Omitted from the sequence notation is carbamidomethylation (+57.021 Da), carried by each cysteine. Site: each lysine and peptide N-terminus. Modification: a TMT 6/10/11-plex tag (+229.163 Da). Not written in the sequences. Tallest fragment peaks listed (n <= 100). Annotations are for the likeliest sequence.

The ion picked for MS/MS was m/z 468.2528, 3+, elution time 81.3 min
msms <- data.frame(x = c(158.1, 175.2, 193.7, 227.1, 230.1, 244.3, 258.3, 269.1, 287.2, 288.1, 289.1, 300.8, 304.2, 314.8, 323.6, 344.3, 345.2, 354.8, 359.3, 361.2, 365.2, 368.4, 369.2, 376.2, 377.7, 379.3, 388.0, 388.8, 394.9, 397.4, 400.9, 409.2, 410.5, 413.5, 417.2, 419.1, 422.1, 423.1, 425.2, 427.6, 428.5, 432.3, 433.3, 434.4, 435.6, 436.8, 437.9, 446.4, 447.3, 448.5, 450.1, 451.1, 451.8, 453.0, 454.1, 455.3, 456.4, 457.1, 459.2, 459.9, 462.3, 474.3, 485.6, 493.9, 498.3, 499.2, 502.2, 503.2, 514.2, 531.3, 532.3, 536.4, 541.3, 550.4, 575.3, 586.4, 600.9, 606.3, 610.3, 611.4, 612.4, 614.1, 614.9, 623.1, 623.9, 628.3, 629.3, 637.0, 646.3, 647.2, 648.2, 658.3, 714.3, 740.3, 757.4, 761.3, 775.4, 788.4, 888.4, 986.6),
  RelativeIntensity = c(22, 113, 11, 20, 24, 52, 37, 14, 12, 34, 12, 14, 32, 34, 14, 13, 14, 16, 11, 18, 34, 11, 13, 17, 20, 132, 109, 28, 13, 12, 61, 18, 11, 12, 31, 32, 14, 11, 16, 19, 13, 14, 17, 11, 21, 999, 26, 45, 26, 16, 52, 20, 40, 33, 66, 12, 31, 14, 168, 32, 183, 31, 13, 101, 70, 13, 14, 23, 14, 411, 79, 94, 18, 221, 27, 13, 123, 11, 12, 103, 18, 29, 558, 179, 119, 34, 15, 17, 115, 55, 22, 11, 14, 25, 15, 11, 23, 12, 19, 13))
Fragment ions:
- y1, 175.2
- y2, 304.2
- y3, 417.2
- y4, 474.3
- y5, 531.3
- y6, 646.3
- y7, 775.4
- y7(2+), 388.0
- b5(2+), 436.8
- b7(2+), 493.9
- b8(2+), 550.4
- b9(2+), 614.9
- y1-NH3, 158.1
- b2-NH3, 498.3
- b3-NH3, 611.4
- b4(2+) or y7-H2O(2+), 379.3
- p-H2O(3+), 462.3
- b2-NH3 isotope, 499.2
- y5 isotope, 532.3
- b3-NH3 isotope, 612.4
- y6 isotope, 647.2
Best hit: RELEDGGLER
Match probability: 0.99
Modified residues: only the fixed ones
Formula: C55[13C]4H100N17[15N]O21
Precursor error: -3.5 ppm
Backbone bonds with an ion: 7 of 9
Precursor neutral mass: 1401.737 Da
Peptide ends: one end was not made by the enzyme
Order not shown by the fragments: R1-L3

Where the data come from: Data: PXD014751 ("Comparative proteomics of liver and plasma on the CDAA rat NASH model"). The sample was taken from Rattus norvegicus. Rats were fed a choline-deficient L-amino acid-defined (CDAA) diet with cholesterol to induce NASH or a choline-supplemented (CSAA) control diet, and liver and plasma were profiled by TMT proteomics at 12 weeks to find fibrosis-predictive plasma biomarkers. Healthy and diseased animals were distributed equally across TMT plexes, and the results were integrated with liver RNA-Seq and histology. Sample details: strain: Han Wistar (RjHan:WI); time: 12 weeks on diet; diet: CDAA and CSAA animals mixed in one TMT plex. Proteins were digested with trypsin. The instrument was Orbitrap Fusion Lumos, and the fragmentation method was CID. MS2 resolution: low (0.5 m/z tolerance).